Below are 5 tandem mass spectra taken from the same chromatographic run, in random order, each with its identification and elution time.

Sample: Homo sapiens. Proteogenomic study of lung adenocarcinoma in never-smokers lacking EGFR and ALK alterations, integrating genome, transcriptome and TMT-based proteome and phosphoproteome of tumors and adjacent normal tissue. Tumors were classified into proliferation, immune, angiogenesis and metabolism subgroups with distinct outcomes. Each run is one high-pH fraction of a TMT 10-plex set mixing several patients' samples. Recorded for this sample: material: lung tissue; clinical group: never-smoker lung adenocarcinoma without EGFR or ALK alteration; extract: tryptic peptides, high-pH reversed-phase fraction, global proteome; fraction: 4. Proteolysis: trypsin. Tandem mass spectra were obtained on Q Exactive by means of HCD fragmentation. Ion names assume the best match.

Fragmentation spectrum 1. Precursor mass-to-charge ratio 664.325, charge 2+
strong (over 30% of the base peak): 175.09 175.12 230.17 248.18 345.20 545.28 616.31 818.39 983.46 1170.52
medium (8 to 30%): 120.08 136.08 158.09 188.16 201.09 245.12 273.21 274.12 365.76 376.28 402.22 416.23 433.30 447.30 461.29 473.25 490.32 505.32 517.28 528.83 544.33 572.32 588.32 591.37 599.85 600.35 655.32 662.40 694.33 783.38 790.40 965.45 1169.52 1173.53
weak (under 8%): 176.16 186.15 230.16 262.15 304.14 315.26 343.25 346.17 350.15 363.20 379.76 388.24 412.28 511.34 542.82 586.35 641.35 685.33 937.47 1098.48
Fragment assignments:
175.12	y1 +R
262.15	y2 +S
363.20	y3 +T
783.38	y6 +AW(ox)F
983.46	y8 +AE
345.20	b1 +(tmt)-D
416.23	b2 +A
545.28	b3 +E
616.31	b4 +A
818.39	b5 +W(ox)
965.45	b6 +F
158.09	y1-17
245.12	y2-17
346.17	y3-17
694.33	y5-18
388.24	a2
517.28	a3
588.32	a4
790.40	a5
937.47	a6
655.32	parent-18^2
120.08	immonium F
230.17	whole tag
Putative IDs:
  (tmt)-DAEAW(ox)FTSR | strong
Eluted at 122.2 min

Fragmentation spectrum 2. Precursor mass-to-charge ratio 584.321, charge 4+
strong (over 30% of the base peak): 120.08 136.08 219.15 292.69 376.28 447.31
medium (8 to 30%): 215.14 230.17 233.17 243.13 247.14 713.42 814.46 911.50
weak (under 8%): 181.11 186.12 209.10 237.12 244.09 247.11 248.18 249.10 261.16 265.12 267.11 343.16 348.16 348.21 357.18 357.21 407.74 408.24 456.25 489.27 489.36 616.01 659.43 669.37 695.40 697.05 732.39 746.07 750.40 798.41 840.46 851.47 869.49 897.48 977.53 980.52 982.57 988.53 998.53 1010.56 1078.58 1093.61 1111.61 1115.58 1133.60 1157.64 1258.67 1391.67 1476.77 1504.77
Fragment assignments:
376.28	y1 +K(tmt)
447.31	y2 +A
292.69	y3^2 +H
713.42	y4 +E
357.21	y4^2
814.46	y5 +T
407.74	y5^2
977.53	y6 +Y
1078.58	y7 +T
616.01	y14^3
247.14	b2 +VF
489.27	b4 +LE
1157.64	b10
695.40	y4-18
348.21	y4-18^2
219.15	a2
181.11	internal HA-28
209.10	internal HA
215.14	internal LE-28
233.17	internal FL-28
237.12	internal TY-28
243.13	internal LE
244.09	internal EN
247.11	internal TY-18
249.10	internal EH-18
261.16	internal FL
265.12	internal TY
267.11	internal EH
343.16	internal ENV
357.18	internal LEN
456.25	internal LENV
120.08	immonium F
136.08	immonium Y
230.17	whole tag
Putative IDs:
  VFLENVIRDAVTYTEHAK(tmt) | very strong
Eluted at 164.9 min

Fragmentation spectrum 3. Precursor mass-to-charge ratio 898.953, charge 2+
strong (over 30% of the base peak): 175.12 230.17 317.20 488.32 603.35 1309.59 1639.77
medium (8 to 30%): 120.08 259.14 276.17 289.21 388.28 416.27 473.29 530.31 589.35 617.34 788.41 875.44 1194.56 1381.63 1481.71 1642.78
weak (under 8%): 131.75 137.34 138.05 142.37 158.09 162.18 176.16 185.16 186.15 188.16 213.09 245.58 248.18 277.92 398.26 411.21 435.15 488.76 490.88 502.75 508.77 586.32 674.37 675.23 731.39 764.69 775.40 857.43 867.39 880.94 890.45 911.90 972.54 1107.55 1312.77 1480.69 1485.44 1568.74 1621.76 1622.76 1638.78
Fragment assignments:
175.12	y1 +R
276.17	y2 +T
488.32	y4 +LV
603.35	y5 +N(deam)
775.40	y7 +GD
1381.63	y15
1480.69	y16 +V
317.20	b1 +(tmt)-S
416.27	b2 +V
473.29	b3 +G
530.31	b4 +G
617.34	b5 +S
674.37	b6 +G
731.39	b7 +G
788.41	b8 +G
875.44	b9 +S
1194.56	b12 +FGD
1309.59	b13 +N(deam)
158.09	y1-17
259.14	y2-17
586.32	y5-17
398.26	b2-18
857.43	b9-18
289.21	a1
388.28	a2
589.35	a5
890.45	parent-17^2
435.15	internal FGDN(deam)
120.08	immonium F
230.17	whole tag
Putative IDs:
  (tmt)-SVGGSGGGSFGDN(deam)LVTR | very strong
Eluted at 127.2 min

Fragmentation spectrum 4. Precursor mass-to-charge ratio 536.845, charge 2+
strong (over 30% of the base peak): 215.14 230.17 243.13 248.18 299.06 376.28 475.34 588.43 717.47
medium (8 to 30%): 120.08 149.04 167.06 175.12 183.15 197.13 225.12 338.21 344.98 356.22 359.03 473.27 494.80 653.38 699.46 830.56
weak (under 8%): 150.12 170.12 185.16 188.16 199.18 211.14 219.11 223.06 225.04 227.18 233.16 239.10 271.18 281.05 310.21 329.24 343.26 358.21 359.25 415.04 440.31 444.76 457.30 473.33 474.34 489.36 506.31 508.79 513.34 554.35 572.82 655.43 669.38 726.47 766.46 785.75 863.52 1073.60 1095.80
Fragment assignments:
376.28	y1 +K(tmt)
475.34	y2 +V
588.43	y3 +I
717.47	y4 +E
243.13	b2 +EL
356.22	b3 +L
359.25	y1-17
699.46	y4-18
225.12	b2-18
338.21	b3-18
215.14	a2
199.18	internal LL-28
227.18	internal LL
230.17	whole tag
Putative IDs:
  ELLEIVK(tmt) | very strong
Eluted at 139.6 min

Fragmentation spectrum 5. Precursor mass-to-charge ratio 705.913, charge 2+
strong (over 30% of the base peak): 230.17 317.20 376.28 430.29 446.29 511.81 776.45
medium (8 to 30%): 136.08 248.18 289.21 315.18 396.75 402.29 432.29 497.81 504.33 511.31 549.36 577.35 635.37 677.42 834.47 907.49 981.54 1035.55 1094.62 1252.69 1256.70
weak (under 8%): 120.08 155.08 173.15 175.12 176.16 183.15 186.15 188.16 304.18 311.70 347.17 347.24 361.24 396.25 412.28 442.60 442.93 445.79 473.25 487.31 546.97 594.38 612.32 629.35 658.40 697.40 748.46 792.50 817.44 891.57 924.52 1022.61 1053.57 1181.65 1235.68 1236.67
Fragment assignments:
376.28	y1 +K(tmt)
504.33	y2 +Q
635.37	y3 +M
834.47	y5 +QA
981.54	y6 +F
1094.62	y7 +L
317.20	b1 +(tmt)-S
430.29	b2 +L
577.35	b3 +F
776.45	b5 +QA
907.49	b6 +M
1035.55	b7 +Q
487.31	y2-17
817.44	y5-17
412.28	b2-18
289.21	a1
402.29	a2
549.36	a3
748.46	a5
697.40	parent-17^2
347.17	internal FQA
120.08	immonium F
230.17	whole tag
Putative IDs:
  (tmt)-SLFQAMQK(tmt) | very strong
Eluted at 145.8 min